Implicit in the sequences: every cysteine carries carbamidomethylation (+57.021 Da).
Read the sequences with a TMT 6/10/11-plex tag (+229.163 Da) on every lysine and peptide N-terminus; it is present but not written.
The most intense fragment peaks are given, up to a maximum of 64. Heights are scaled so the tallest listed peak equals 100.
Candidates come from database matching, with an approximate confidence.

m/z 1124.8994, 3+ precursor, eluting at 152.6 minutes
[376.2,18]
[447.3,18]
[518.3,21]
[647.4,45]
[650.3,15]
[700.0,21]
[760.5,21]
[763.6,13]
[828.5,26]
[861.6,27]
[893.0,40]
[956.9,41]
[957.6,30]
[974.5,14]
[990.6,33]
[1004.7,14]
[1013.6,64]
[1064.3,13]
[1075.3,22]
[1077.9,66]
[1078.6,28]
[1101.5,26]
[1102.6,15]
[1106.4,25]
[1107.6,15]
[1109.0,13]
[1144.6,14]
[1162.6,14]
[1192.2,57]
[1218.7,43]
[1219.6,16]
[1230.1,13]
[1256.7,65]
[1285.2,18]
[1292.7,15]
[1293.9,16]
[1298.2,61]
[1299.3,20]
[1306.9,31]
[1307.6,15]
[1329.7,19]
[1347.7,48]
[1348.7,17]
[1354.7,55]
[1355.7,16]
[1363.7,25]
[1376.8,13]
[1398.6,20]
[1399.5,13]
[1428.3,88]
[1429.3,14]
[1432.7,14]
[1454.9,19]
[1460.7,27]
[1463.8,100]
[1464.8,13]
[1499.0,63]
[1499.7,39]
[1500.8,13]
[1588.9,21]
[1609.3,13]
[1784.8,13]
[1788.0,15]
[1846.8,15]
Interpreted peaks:
| m/z | ion |
|---|---|
| 1463.8 | b23++ |
| 1428.3 | b22++ |
| 1077.9 | b16++ |
| 1256.7 | b19++ |
| 1013.6 | b15++ |
| 1499.0 | b24++ |
| 1298.2 | b20-H2O++ |
| 1192.2 | b18++ |
| 1347.7 | y10 |
| 647.4 | y4 |
| 1218.7 | y9 |
| 956.9 | b14++ |
| 893.0 | b13++ |
| 990.6 | y7 |
| 1306.9 | b20++ |
| 861.6 | y6 |
| 1460.7 | y11 |
| 1101.5 | y8-H2O |
| 828.5 | b12++ |
| 1106.4 | y17++ |
| 700.0 | b10++ |
| 760.5 | y5 |
| 518.3 | y3 |
| 1588.9 | y12 |
| 1398.6 | b10 |
| 1329.7 | y10-H2O |
| 376.2 | y1 |
| 447.3 | y2 |
| 1348.7 | y10 isotope |
| 1219.6 | y9 isotope |
| 650.3 | b9++ |
| 1846.8 | y14 |
| 1162.6 | b8 |
| 1144.6 | b8-H2O |
| 1004.7 | b15-H2O++ |
| 974.5 | b6 |
| 1784.8 | b13 |
| 1399.5 | b10 isotope |
Suggested sequence: SFPSYYTSHVQEEQIEVEETIEAAK, 99%
Mass error: -1.5 ppm
Matched intensity: 72%
Backbone bonds with an ion: 17 of 24
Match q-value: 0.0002
Taxon: Homo sapiens
Order not shown by the fragments: S1-Y6, T7-S8, V17-E18

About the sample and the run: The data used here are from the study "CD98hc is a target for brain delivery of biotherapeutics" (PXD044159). Sample from Homo sapiens. Proteins were cut into peptides with trypsin. Fragmentation by CID; spectra measured on Orbitrap Fusion. Fragment tolerance: 0.5 m/z.